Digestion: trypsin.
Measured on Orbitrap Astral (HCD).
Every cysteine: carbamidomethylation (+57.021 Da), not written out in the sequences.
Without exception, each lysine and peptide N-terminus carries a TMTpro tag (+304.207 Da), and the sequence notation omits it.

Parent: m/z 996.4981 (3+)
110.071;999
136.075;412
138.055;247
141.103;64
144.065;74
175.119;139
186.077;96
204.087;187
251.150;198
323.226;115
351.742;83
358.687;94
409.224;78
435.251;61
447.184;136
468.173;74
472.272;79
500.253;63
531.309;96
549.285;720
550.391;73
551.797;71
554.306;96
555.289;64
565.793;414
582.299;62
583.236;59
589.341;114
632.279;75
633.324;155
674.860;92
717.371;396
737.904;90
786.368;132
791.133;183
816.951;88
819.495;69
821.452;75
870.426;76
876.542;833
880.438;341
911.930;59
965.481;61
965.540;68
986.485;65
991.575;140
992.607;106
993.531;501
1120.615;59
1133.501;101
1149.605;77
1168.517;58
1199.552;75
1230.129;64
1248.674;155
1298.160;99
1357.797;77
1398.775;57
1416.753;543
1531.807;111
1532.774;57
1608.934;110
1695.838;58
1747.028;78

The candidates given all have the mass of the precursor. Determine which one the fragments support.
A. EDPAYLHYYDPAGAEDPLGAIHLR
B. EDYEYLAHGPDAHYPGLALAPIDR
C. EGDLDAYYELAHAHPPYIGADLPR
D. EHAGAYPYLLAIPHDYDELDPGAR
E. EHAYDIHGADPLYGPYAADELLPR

A: EDPAYLHYYDPAGAEDPLGAIHLR. Ion types: b and y; matched: 14 for A, 2 for B, 1 for C, 1 for D and 1 for E.

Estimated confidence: 0.99
Fragment annotation: imm(H) (110.071); y8 (876.542); b2 (549.285); y14 (1416.753); b6 (993.531); b7^2+ (565.793); imm(Y) (136.075); b4 (717.371); b5 (880.438); LH internal (251.150); y12 (1248.674); y9 (991.575); y1 (175.119); b10^2+ (786.368); y15 (1531.807); b12^2+ (870.426); y10-18^2+ (551.797); y10 (1120.615); y14-18 (1398.775)